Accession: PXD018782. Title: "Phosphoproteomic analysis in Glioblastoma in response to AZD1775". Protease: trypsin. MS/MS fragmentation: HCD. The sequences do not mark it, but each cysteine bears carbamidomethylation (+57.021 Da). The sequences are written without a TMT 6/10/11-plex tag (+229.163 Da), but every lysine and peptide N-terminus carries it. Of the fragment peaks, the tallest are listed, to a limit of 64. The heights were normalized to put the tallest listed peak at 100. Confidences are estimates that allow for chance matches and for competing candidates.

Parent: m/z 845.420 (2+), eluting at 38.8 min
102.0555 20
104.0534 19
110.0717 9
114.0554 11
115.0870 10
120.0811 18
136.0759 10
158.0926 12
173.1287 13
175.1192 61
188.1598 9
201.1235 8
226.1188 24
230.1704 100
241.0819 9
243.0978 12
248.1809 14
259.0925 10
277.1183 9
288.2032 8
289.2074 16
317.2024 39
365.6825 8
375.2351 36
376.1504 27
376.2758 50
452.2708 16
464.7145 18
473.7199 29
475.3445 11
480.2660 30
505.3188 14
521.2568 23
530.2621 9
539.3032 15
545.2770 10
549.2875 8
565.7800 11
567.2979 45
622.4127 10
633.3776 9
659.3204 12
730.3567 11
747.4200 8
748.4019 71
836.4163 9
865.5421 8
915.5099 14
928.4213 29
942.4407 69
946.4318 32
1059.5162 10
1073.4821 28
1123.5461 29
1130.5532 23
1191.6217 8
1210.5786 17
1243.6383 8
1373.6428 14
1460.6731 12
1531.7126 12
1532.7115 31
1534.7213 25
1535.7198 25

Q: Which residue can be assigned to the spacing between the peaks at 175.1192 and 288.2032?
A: The gap equals 113.0840 and corresponds to leucine or isoleucine (L/I), which has a residue mass of 113.0841.

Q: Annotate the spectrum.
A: y(1) 175.1192 | y(2) 288.2032 | y(3) 375.2351 | y(6) 748.4019 | y(9) 1123.5461 | y(10) 1210.5786 | y(11) 1373.6428 | b(1) 317.2024 | b(2) 480.2660 | b(3) 567.2979 | b(6) 942.4407 | b(7) 1073.4821 | y(1)-NH3 158.0926 | b(3)-H2O 549.2875 | a(1) 289.2074 | a(2) 452.2708 | a(3) 539.3032 | prec-H2O++ 836.4163 | int. SI-CO 173.1287 | int. SI 201.1235 | int. PYD 376.1504 | imm(E) 102.0555 | imm(M) 104.0534 | imm(Y) 136.0759 | cleaved tag 230.1704

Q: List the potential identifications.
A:
* SYSPYDMLESIR: 0.99

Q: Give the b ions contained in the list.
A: b1, b2, b3, b6 and b7.